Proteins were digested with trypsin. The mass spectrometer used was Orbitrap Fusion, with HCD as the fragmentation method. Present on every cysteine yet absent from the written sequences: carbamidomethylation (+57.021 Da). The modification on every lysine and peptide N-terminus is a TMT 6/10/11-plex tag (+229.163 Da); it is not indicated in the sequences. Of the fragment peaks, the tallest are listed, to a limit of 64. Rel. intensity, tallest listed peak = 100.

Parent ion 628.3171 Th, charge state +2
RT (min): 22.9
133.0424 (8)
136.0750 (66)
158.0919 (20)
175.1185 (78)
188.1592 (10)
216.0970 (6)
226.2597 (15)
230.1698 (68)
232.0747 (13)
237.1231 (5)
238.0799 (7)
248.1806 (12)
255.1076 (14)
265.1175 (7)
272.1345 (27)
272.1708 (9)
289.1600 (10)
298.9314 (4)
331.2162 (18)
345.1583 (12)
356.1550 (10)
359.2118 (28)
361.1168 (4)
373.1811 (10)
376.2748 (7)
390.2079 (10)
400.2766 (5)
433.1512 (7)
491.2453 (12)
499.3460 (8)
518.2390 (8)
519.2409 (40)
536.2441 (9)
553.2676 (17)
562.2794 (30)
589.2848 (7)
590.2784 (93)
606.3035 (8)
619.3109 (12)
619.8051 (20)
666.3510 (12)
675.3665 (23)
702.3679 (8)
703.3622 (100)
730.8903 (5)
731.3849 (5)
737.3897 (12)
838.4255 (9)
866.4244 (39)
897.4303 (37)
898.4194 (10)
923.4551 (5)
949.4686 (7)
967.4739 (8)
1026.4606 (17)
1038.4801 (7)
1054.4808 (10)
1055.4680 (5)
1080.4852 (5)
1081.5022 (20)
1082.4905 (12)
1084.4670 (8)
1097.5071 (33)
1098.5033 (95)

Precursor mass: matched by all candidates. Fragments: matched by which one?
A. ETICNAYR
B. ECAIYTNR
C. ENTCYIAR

ECAIYTNR, labeled B. b and y ions that find a matching peak: 4 for A, 13 for B and 4 for C.

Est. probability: 0.99
Ion assignments: 175.12 y1; 289.16 y2; 390.21 y3; 553.27 y4; 666.35 y5; 737.39 y6; 897.43 y7; 359.21 b1; 519.24 b2; 590.28 b3; 703.36 b4; 866.42 b5; 967.47 b6; 158.09 y1-NH3; 272.13 y2-NH3; 373.18 y3-NH3; 536.24 y4-NH3; 949.47 b6-H2O; 331.22 a1; 491.25 a2; 562.28 a3; 675.37 a4; 838.43 a5; 619.31 prec-H2O++; 619.81 prec-NH3++; 216.10 int(TN); 232.07 int(CA); 237.12 int(YT-CO); 265.12 int(YT); 345.16 int(CAI); 133.04 C(cam) immonium; 136.08 Y immonium; 230.17 tag ion